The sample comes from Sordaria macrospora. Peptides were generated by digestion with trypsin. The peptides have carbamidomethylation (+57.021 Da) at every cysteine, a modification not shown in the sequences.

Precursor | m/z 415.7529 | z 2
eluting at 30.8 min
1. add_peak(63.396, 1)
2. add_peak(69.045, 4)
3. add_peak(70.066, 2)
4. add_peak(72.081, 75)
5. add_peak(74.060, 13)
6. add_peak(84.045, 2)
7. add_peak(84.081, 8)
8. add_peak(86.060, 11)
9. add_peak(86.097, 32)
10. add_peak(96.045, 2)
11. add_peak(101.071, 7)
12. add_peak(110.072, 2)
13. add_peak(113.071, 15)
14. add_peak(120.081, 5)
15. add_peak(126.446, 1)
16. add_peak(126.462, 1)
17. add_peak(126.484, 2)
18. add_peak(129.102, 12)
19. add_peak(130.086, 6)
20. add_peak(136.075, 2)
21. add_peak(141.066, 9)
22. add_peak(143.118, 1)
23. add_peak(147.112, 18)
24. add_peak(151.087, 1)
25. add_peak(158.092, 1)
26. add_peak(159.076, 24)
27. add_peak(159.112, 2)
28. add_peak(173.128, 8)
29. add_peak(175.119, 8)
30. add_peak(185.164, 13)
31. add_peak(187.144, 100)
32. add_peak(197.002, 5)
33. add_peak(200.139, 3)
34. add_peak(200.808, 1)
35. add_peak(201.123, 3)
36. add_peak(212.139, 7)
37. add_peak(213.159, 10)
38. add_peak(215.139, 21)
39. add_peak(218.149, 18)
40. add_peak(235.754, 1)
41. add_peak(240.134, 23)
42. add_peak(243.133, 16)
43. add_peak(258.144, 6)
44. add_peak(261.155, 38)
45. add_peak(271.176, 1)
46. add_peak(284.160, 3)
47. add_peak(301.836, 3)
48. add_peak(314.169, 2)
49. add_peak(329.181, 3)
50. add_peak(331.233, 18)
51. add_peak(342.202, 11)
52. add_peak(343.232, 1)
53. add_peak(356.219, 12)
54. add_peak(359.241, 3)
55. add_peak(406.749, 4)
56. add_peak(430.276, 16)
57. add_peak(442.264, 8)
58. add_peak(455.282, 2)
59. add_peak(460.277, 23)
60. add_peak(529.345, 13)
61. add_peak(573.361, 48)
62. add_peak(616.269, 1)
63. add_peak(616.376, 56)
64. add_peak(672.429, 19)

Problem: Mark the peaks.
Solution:
  72.081 immonium V
  74.060 immonium T
  84.045 immonium E-H2O
  84.081 immonium K-NH3
  86.097 immonium L/I
  129.102 y1-H2O
  130.086 y1-NH3
  141.066 b2-H2O
  147.112 y1
  159.076 b2
  185.164 internal VL-CO
  200.139 y2-H2O
  201.123 y2-NH3
  213.159 internal VL
  215.139 internal LE-CO
  218.149 y2
  240.134 b3-H2O
  243.133 internal LE
  258.144 b3
  314.169 internal ELA
  331.233 y3
  342.202 internal VLE
  356.219 internal LEL
  406.749 precursor-H2O 2+
  442.264 y4-H2O
  455.282 internal VLEL
  460.277 y4
  573.361 y5
  672.429 y6

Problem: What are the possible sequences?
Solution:
1. GTVLELAK	99%

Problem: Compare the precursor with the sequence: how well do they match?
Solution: From the calculated m/z, 415.7527, an error of +0.4 ppm follows.

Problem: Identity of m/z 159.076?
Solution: The peak at m/z 159.076 belongs to b2, i.e. the first 2 residues (GT), charge 1+.

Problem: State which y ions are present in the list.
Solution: y1, y2, y3, y4, y5 and y6.

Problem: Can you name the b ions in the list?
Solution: b2 and b3.